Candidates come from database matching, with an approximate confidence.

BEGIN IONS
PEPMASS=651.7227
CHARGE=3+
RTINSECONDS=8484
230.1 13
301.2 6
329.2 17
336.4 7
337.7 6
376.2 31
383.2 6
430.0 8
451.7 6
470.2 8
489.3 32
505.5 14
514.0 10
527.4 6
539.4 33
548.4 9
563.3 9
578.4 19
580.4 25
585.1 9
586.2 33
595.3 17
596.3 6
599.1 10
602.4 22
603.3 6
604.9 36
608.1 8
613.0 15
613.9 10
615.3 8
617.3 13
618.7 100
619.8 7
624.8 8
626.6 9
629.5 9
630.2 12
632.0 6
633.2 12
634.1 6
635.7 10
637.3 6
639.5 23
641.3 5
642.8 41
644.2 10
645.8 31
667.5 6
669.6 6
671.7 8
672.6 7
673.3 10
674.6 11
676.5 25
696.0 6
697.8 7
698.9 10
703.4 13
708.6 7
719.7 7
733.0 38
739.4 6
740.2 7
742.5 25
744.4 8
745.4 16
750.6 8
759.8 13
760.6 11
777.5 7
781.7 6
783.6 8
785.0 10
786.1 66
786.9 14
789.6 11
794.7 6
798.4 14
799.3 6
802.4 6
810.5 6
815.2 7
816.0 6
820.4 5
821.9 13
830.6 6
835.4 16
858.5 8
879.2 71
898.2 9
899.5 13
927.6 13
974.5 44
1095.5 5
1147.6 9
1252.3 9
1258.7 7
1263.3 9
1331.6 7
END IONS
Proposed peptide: VPSVSSSALVSSLHLLK(+229.16) - 99%
Bond coverage: 12 of 16
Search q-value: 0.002
From protein: Coatomer subunit gamma-1 (COPG1, Q9Y678)
Location: 152-168
Protein's organism: Homo sapiens
Precursor neutral mass: 1952.146 Da
Labelled peaks: y1 376.2 | b4 383.2 | b5 470.2 | y2 489.3 | y7++ 514.0 | y8++ 563.3 | y15+++ 586.2 | y3 602.4 | y3 isotope 603.3 | y16+++ 618.7 | b7 644.2 | prec-H2O+++ 645.8 | b14++ 676.5 | y11++ 698.9 | b15++ 733.0 | y4 739.4 | y12++ 742.5 | y13++ 786.1 | b16++ 789.6 | y14++ or y5-NH3 835.4 | y15++ 879.2 | y16++ or b10 927.6

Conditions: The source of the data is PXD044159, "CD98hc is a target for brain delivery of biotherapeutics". The sample under study is from Homo sapiens. Peptides were produced with trypsin as the protease. Acquisition: CID on Orbitrap Fusion. Expect fragment mass errors of up to 0.5 m/z.